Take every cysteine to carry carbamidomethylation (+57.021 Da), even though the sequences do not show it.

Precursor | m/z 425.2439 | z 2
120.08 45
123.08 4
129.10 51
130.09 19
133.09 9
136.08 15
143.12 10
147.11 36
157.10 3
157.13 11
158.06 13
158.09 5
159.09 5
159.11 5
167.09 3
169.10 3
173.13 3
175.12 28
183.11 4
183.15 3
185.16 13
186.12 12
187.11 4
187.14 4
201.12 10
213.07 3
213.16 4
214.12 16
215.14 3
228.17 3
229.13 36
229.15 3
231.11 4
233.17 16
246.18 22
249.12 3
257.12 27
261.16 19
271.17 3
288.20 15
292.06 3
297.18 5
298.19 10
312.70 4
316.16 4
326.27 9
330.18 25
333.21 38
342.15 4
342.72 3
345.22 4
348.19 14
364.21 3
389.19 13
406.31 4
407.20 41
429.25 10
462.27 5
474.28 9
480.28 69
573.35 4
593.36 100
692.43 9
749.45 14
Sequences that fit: {"[+43.0058]-GGVIFSVK": "very high, 99%"}
Precursor mass error: -2.8 ppm
Backbone bonds with an ion: 7 of 7
Protein match: ESF1 homolog (ESF1, Q9H501)
Residues: 376-383
Order taken from the database: none
Peaks accounted for: immonium F (120.08), y1-H2O (129.10), y1-NH3 (130.09), y1 (147.11), GV internal (157.10), b2 (158.06), SV-CO internal (159.11), SV-H2O internal (169.10), VI-CO internal (185.16), SV internal (187.11), VI internal (213.16), y2-H2O (228.17), a3 (229.13), y2-NH3 (229.15), IF-CO internal (233.17), y2 (246.18), b3 (257.12), IF internal (261.16), y5++ (297.18), IFS-H2O internal (330.18), y3 (333.21), IFS internal (348.19), y4-H2O (462.27), y4 (480.28), y5 (593.36), y6 (692.43), y7 (749.45)

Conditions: The biological material was derived from Homo sapiens. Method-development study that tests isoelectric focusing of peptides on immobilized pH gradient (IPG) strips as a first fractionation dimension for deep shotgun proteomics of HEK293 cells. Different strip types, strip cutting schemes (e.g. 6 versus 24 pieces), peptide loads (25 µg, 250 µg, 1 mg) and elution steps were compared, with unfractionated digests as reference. Conditions of this sample: run type: fraction series; strain: HEK293; material: cells; dose: 250 µg peptide; fraction: 05. Cleaved with trypsin. Ion dissociation was performed by HCD.